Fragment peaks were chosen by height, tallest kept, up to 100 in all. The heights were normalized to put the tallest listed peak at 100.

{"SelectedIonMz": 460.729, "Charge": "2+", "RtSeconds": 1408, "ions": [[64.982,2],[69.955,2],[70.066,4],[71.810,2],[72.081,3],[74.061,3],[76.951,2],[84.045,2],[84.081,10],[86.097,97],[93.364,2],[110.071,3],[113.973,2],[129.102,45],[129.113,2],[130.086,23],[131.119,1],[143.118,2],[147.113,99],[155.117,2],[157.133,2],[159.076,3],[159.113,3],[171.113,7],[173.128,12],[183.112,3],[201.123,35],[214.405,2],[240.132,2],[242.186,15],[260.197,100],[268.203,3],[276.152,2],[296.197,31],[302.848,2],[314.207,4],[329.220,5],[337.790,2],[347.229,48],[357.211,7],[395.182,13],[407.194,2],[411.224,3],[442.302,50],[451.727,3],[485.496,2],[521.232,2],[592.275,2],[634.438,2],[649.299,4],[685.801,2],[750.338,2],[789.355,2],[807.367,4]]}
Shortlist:
- LGTGANMEK - very strong, 99%
Mods: none
Chemical formula: C37H65N11O14S
Monoisotopic mass: 919.4433 Da
Matched intensity: 47%
Bond coverage: 8 of 8
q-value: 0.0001
From protein: HECT domain E3 ubiquitin protein ligase 4 (Hectd4, E9Q2E4)
Organism: Mus musculus
Precursor neutral mass: 919.443 Da
Order taken from the database: none
Assigned peaks:
147.113: y(1) +K
276.152: y(2) +E
407.194: y(3) +M
521.232: y(4) +N
592.275: y(5) +A
649.299: y(6) +G
750.338: y(7) +T
807.367: y(8) +G
171.113: b(2) +LG
129.102: y(1)-H2O
130.086: y(1)-NH3
789.355: y(8)-H2O
395.182: y(8)-H2O(2+)
143.118: a(2)
451.727: parent-H2O(2+)
74.061: imm. T
84.045: imm. E-H2O
84.081: imm. K-NH3
86.097: imm. L/I

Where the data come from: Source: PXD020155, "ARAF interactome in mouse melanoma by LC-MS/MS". In terms of species, the sample is from Mus musculus. Proteins were proteolysed with trypsin. Precursors were fragmented using HCD; instrument: Q Exactive HF-X.